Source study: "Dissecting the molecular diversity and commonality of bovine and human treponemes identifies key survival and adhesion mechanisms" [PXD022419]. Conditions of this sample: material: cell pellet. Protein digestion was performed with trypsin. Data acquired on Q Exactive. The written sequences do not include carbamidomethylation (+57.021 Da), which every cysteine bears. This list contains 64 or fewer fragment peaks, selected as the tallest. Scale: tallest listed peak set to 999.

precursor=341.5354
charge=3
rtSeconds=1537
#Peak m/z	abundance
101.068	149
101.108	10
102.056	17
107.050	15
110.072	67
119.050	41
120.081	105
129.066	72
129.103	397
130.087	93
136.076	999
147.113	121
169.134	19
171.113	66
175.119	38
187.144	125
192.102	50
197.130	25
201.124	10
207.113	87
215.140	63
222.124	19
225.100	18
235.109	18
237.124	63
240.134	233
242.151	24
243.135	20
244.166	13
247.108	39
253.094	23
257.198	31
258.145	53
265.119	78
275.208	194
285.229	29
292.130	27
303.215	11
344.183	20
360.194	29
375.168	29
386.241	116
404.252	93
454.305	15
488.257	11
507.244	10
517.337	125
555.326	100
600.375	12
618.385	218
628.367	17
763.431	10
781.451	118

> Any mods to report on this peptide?
No reportable modification.

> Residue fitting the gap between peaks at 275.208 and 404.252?
They sit 129.044 apart, and that matches glutamate (E) (residue mass 129.043).

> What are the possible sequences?
#1 LGAYTIEKK	near certain, 99%

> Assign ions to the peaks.
136.08 imm Y
129.10 y1-H2O
240.13 internal EK-H2O
618.39 y5
275.21 y2
517.34 y4
187.14 internal TI-CO
147.11 y1
781.45 y6
386.24 y3-H2O
404.25 y3
130.09 y1-NH3
207.11 internal AY-CO
265.12 internal YT
129.07 internal GA
171.11 b2
237.12 internal YT-CO
215.14 internal TI
258.15 internal EK
247.11 internal YT-H2O
257.20 y2-H2O
292.13 internal GAY
197.13 internal TI-H2O
242.15 b3
243.14 internal IE
344.18 internal TIE
235.11 internal AY
102.06 imm E
600.38 y5-H2O
488.26 b5-H2O
101.11 imm K
507.24 internal YTIE
763.43 y6-H2O